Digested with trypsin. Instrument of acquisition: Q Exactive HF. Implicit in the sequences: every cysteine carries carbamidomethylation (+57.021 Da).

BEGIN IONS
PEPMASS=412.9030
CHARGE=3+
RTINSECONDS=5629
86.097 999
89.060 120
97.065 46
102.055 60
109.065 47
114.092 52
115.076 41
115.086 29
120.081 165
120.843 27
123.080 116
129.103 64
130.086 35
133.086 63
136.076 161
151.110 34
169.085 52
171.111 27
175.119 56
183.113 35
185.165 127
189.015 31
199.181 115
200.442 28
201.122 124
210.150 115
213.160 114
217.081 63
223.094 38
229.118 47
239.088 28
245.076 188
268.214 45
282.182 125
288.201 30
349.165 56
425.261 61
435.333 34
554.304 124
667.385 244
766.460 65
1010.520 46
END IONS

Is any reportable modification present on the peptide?
The answer is no.

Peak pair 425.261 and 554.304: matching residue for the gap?
The difference is 129.043, which corresponds to glutamate (E), residue mass 129.043.

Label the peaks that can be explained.
175.12  y1+ +R
288.20  y2+ +L
425.26  y3+ +H
554.30  y4+ +E
667.39  y5+ +L
766.46  y6+ +V
1010.52  y8+ +DE
199.18  a2+
185.17  VL-CO internal
201.12  LD-CO internal
213.16  VL internal
217.08  DE-CO internal
229.12  LD internal
245.08  DE internal
86.10  imm L/I
102.06  imm E

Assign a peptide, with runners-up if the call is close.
{"ILDEVLEHLR": "99%"}